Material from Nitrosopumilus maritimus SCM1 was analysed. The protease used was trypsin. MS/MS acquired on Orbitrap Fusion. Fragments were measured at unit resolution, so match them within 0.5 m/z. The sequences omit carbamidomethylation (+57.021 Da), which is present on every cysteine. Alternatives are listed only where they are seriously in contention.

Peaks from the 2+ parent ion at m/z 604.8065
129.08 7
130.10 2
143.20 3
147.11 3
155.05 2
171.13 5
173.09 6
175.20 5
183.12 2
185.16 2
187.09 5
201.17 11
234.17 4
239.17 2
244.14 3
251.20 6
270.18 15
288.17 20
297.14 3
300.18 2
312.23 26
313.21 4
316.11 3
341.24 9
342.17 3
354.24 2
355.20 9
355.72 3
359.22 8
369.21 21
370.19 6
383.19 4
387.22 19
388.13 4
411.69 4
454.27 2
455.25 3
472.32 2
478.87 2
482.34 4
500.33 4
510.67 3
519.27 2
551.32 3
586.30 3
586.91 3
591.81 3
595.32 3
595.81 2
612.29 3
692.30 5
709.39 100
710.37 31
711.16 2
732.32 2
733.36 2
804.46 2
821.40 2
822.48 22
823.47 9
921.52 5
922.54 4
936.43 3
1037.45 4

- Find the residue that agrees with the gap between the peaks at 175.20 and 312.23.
  Subtraction gives 137.03, which matches the residue mass of histidine (H) (137.06).

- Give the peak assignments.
  - 709.39: y6
- 710.37: y6 13C
- 312.23: y2
- 822.48: y7
- 369.21: b4-H2O
- 288.17: b3
- 387.22: b4
- 270.18: b3-H2O
- 823.47: y7 13C
- 355.20: y6^2
- 359.22: a4
- 370.19: b4-H2O 13C
- 921.52: y8
- 175.20: y1
- 187.09: b2
- 482.34: b5-H2O
- 388.13: b4 13C
- 922.54: y8 13C
- 500.33: b5
- 612.29: y5
- 595.32: y5-NH3
- 472.32: a5
- 804.46: y7-H2O

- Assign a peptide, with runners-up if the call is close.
  ADTVIPANDHR, very high

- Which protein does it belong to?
  Aldo/keto reductase (Nmar_0514, A9A1Z7), residues 227 to 237.

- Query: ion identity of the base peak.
  Peak at m/z 709.39, assigned y6: the last 6 residues (PANDHR), charge 1+.

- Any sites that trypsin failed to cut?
  Zero.